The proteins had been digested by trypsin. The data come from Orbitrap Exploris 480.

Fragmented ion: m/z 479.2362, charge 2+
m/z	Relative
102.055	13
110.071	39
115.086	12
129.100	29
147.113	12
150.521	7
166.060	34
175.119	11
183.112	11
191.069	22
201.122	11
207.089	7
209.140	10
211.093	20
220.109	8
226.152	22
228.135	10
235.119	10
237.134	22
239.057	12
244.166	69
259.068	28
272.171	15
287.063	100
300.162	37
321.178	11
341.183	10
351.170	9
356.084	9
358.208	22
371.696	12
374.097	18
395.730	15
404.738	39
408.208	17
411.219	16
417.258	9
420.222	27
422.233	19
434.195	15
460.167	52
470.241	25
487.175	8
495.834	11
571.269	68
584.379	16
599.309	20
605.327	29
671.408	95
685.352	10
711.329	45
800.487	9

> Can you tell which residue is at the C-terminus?
Lysine, written K.

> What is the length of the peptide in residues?
Residue count: 8.

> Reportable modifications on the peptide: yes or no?
Yes. Present: methylthio (MMTS) blocking on C1.

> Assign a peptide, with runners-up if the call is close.
C[Methylthio]HSIINPK - secure, 99%

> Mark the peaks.
| m/z | ion |
|---|---|
| 110.071 | Imm-H |
| 147.113 | y(1) |
| 244.166 | y(2) |
| 259.068 | a(2) |
| 287.063 | b(2) |
| 341.183 | y(3)-NH3 |
| 356.084 | b(3)-H2O |
| 358.208 | y(3) |
| 374.097 | b(3) |
| 395.730 | y(7)-H2O++ |
| 404.738 | y(7)++ |
| 487.175 | b(4) |
| 584.379 | y(5) |
| 671.408 | y(6) |

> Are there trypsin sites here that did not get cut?
None were missed.

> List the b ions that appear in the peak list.
b2, b3 and b4.

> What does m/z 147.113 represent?
At m/z 147.113 the ion is y(1), which denotes the last residue (K), charge 1+.